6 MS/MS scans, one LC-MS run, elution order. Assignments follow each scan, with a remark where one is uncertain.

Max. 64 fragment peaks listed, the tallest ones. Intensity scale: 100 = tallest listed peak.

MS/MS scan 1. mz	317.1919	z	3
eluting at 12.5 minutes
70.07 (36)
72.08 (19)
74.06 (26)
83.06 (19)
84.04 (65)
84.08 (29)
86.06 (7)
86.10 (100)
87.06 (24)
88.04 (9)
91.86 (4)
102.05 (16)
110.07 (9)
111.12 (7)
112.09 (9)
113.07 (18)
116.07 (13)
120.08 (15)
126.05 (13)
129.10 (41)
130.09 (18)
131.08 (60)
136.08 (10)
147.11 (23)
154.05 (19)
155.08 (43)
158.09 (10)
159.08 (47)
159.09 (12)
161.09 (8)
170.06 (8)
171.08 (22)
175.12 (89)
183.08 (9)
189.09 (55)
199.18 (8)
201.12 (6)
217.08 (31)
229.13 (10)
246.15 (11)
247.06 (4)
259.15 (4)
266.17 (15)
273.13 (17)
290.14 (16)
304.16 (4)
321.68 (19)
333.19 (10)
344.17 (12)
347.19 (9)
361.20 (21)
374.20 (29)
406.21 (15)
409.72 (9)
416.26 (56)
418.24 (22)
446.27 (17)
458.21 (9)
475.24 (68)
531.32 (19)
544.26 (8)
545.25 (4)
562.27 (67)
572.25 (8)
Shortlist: no confident match
Observed mass: 948.554 Da

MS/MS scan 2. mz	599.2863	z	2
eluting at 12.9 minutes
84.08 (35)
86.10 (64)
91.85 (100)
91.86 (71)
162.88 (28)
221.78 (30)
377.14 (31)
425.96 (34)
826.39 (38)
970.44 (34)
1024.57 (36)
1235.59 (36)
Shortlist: {"LNGSSSSSTTTR": "tentative, 60%", "anything else": "tentative, 40%"}
Observed mass: 1196.558 Da
Fragment ions: 86.10 imm L/I, 826.39 y8, 970.44 y10

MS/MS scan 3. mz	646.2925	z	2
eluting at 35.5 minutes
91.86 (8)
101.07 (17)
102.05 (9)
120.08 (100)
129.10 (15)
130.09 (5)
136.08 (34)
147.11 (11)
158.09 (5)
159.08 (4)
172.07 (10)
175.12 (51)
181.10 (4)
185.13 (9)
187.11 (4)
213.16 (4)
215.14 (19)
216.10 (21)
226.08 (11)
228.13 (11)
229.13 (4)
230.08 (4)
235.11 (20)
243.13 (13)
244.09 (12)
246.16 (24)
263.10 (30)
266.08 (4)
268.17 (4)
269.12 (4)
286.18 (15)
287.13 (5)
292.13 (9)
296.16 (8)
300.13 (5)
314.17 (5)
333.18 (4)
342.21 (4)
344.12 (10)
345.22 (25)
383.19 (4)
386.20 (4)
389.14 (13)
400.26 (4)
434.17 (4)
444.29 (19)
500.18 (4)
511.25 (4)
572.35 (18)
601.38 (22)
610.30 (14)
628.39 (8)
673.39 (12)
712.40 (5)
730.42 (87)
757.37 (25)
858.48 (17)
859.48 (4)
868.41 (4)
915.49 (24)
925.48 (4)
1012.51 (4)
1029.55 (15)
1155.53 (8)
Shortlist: {"ENYQFSSSTTK": "fair, 80%", "anything else": "speculative, 20%"}
Observed mass: 1290.570 Da
Fragment ions: 101.07 imm Q, 102.05 a1, 120.08 imm F, 129.10 y1-18, 130.09 y1-17, 136.08 imm Y, 147.11 y1, 216.10 a2, 226.08 b2-18, 244.09 b2, 389.14 b3-18, 610.30 y6, 757.37 y7, 868.41 y8-17
Looks chimeric with: FDNGQGTQVVAR, charge 2, m/z 646.32; its peaks: 175.12 y1, 246.16 y2, 263.10 b2, 345.22 y3, 434.17 b4, 444.29 y4, 572.35 y5, 673.39 y6, 730.42 y7, 858.48 y8, 915.49 y9, 1029.55 y10

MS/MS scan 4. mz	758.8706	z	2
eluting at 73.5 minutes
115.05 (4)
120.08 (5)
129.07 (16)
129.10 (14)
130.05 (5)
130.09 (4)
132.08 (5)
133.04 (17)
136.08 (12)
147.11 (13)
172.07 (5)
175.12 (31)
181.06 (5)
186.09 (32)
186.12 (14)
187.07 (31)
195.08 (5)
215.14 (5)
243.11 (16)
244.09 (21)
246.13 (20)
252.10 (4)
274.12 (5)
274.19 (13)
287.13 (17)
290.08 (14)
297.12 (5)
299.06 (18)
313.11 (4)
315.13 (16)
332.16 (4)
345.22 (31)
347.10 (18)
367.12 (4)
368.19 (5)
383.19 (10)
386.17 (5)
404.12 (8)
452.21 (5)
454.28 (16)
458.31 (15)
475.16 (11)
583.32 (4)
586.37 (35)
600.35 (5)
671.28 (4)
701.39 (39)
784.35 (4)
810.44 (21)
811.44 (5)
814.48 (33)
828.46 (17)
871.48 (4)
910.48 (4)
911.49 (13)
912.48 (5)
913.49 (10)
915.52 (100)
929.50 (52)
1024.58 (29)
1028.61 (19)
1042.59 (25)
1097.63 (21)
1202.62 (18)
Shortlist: no reliable match
Observed mass: 1515.727 Da

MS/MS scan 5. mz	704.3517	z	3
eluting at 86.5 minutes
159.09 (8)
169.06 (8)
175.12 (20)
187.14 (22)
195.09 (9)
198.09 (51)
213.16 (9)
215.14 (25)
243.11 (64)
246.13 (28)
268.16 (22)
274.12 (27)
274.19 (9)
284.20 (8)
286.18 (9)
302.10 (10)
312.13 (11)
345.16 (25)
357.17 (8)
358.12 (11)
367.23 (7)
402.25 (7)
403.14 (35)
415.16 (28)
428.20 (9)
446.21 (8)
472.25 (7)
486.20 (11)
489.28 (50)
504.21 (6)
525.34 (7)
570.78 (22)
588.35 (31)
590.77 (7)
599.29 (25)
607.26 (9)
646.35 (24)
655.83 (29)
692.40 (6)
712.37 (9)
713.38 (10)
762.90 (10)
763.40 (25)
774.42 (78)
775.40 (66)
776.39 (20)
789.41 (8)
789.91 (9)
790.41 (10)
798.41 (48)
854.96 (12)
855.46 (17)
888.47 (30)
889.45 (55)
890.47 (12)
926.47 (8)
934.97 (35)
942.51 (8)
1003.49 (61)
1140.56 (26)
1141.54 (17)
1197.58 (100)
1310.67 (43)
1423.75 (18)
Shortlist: no peptide assigned
Observed mass: 2110.033 Da

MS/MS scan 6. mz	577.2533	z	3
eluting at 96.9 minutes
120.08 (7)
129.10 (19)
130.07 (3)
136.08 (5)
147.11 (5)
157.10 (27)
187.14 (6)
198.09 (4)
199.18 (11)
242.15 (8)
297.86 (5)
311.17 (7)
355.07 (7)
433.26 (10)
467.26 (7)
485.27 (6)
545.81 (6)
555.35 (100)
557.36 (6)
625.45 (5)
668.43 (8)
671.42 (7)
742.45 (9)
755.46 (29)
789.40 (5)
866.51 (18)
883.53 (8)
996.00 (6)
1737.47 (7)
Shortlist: unassigned
Observed mass: 1728.738 Da

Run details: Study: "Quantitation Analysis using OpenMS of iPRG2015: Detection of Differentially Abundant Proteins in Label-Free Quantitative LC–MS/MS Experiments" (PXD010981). The material is from Saccharomyces cerevisiae. Sample conditions: strain: S288c (ATCC 204508); material: tryptic digest of whole cells with spiked-in protein digests; spike-in mixture: sample 1. The digestion used trypsin. The instrument in this experiment was Q Exactive; ions were fragmented by HCD.